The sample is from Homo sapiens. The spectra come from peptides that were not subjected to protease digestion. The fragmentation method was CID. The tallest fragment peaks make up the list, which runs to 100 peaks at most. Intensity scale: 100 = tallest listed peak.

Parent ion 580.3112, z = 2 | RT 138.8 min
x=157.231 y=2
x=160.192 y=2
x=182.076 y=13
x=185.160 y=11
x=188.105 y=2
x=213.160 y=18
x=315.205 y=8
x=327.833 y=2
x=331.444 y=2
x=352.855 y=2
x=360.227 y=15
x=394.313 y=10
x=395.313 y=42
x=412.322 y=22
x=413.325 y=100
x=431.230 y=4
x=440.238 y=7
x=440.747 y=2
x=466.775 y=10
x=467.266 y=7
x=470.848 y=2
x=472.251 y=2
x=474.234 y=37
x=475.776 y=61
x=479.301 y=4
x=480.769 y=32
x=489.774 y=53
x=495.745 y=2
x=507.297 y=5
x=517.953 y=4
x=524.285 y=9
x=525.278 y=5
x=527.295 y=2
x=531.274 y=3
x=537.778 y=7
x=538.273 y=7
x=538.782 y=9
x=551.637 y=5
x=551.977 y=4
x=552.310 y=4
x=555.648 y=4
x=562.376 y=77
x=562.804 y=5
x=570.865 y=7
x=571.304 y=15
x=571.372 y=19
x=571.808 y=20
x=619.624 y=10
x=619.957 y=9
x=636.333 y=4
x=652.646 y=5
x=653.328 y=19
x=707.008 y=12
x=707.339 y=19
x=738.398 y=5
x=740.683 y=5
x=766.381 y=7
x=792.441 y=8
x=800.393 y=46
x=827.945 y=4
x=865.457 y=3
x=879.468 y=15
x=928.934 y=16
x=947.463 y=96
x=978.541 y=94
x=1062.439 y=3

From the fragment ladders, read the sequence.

Precursor record: m/z 580.3112 | charge 2+ | neutral mass 1158.608 Da.

y series, read from the C-terminus, starting from water plus a proton (19.018):
y? 524.285: +505.267 = residues left unassigned
y? 653.328: +129.043 = E
y? 800.393: +147.065 = F
y? 947.463: +147.070 = F
Whole peptide (MH+) minus the last y ion: 212.15 = maybe L/I + V; order not shown

From the N-terminus, the b series, with one proton (1.007) as its origin:
b2 213.160: +212.153 = maybe L/I + V; order not shown
b3 360.227: +147.067 = F
b4 507.297: +147.070 = F
b5 636.333: +129.036 = E
b6 792.441: +156.108 = R
b7 879.468: +87.027 = S
b8 978.541: +99.073 = V
Subtract the last b ion from the whole peptide (MH+, less water): 163.06 = Y

These steps get as far as <212.153>FFERSVY, leaving the gaps open.

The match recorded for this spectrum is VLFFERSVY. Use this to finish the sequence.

VL accounts for the 212.153 gap (calc. 212.152).
Calculated mass 1158.607 Da; observed 1158.608 Da.

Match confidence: 99%
Assignments: y4 524.285, y5 653.328, y6 800.393, y7 947.463, y7²⁺ 474.234, b2 213.160, b3 360.227, b4 507.297, b5 636.333, b6 792.441, b7 879.468, b7²⁺ 440.238, b8 978.541, b8²⁺ 489.774, b7-H2O²⁺ 431.230, b8-H2O²⁺ 480.769, a4 479.301, precursor-H2O²⁺ 571.304, int(ERSV) 472.251, precursor-H2O²⁺ isotope 571.808